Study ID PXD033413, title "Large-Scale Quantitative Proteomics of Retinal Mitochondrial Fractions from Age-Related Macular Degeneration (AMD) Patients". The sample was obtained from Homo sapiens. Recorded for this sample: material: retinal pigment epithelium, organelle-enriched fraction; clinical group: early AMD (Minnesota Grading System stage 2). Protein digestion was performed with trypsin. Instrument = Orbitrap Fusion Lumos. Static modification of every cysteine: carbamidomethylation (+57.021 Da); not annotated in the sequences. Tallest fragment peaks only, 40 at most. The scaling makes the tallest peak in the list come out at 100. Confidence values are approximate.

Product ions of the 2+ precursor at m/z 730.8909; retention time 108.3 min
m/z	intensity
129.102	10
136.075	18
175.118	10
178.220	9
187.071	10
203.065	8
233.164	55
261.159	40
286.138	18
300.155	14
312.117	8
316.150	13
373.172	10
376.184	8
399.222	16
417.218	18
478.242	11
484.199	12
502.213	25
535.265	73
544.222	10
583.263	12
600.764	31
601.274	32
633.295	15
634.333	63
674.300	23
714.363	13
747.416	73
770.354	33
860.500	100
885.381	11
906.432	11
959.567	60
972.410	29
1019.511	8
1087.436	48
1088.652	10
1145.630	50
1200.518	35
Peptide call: SDIGEVILVGGMTR[Methyl] [40%]
Precursor neutral mass: 1459.767 Da
Fragment matches: internal GE 187.071, b(2) 203.065, internal DIG 286.138, internal IGE 300.155, b(3) 316.150, b(4) 373.172, internal IGEV 399.222, y(4) 478.242, b(5)-H2O 484.199, b(5) 502.213, y(5) 535.265, y(6) 634.333, b(7) 714.363, y(7) 747.416, y(8) 860.500, y(9) 959.567, y(11) 1145.630